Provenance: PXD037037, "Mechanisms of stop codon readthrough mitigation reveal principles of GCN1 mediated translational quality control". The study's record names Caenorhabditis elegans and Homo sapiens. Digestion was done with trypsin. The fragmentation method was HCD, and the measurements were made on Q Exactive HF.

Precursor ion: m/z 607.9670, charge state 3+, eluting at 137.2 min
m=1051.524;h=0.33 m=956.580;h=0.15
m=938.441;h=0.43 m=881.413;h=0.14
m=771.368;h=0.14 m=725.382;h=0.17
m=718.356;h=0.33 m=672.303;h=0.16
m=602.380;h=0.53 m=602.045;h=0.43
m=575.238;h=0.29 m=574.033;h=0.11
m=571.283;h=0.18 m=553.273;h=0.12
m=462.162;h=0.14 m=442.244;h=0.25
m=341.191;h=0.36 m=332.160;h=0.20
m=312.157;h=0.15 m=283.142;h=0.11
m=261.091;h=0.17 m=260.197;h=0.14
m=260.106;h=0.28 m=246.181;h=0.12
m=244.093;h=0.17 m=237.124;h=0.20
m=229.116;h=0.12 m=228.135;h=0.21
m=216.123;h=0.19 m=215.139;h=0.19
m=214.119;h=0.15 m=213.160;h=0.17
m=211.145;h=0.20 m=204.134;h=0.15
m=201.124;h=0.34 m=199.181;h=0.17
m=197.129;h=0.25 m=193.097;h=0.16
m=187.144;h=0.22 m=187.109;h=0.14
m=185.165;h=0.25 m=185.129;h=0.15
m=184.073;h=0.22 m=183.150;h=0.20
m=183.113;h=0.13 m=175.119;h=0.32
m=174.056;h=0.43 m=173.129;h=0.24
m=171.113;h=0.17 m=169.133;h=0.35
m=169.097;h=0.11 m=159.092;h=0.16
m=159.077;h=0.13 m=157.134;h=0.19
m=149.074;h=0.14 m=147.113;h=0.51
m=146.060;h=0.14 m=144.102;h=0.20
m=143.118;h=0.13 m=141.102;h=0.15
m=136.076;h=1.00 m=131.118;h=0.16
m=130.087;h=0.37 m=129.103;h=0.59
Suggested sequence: LW[Dioxidation]QDPVLGYFETHGK
Posterior probability: 85%
Alternatives: other, 15%
Theoretical neutral mass: 1820.8733 Da
Intensity explained: 41%
Backbone bonds with an ion: 12 of 14
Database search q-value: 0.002
From protein: NADH dehydrogenase [ubiquinone] 1 beta subcomplex subunit 4 (nuo-6, Q23098)
Organism: Caenorhabditis elegans
Matched peaks: 136.076 imm. Y, 129.103 y1-H2O, 147.113 y1, 938.441 y8, 130.087 y1-NH3, 341.191 y3, 718.356 y6, 1051.524 y9, 575.238 b4, 442.244 y4, 332.160 b2, 571.283 y5, 159.092 imm. W, 672.303 b5, 312.157 int(DPV), 204.134 y2, 187.109 y2-NH3, 462.162 int(W[Dioxidation]QD), 771.368 b6, 881.413 y7, 553.273 y5-H2O